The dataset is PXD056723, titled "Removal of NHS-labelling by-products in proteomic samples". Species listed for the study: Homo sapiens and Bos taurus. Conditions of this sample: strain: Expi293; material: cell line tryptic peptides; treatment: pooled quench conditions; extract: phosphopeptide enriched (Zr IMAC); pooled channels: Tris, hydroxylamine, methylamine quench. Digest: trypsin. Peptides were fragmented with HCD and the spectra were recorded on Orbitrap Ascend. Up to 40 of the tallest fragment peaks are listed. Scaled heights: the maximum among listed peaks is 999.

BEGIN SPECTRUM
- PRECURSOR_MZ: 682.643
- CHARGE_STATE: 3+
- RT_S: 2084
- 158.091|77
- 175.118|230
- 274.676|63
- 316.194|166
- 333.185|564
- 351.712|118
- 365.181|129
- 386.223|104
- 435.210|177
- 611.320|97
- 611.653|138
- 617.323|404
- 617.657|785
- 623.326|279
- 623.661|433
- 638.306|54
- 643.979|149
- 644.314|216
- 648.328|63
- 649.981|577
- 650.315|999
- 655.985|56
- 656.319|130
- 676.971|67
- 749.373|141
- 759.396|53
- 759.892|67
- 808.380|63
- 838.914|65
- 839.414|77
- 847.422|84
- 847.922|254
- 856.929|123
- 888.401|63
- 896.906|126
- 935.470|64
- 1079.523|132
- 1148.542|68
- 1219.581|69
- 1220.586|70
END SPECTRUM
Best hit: [TMTpro]-SRT[Phospho]AS[Phospho]GSSVTSLDGTR (0.70) or [TMTpro]-S[Phospho]RTAS[Phospho]GSSVTSLDGTR (0.30)
Protein: Protein NDRG1 (NDRG1, Q92597)
Location: 326-341
Protein's organism: Homo sapiens
Observed mass: 2044.907 Da
Fragment assignments (best match):
y1-NH3	158.091
y1	175.118
b2++	274.676
b3-H3PO4++	316.194
y3	333.185
b4-H3PO4++	351.712
b3++	365.181
b5-H3PO4++	435.210
y6	648.328
p-H3PO4+++	649.981
p-H3PO4+++ M+1	650.315
p-NH3+++	676.971
y7	749.373
b13-H3PO4++	808.380
y9	935.470
y11	1079.523
y12-H3PO4	1148.542
y13-H3PO4	1219.581
y13-H3PO4 M+1	1220.586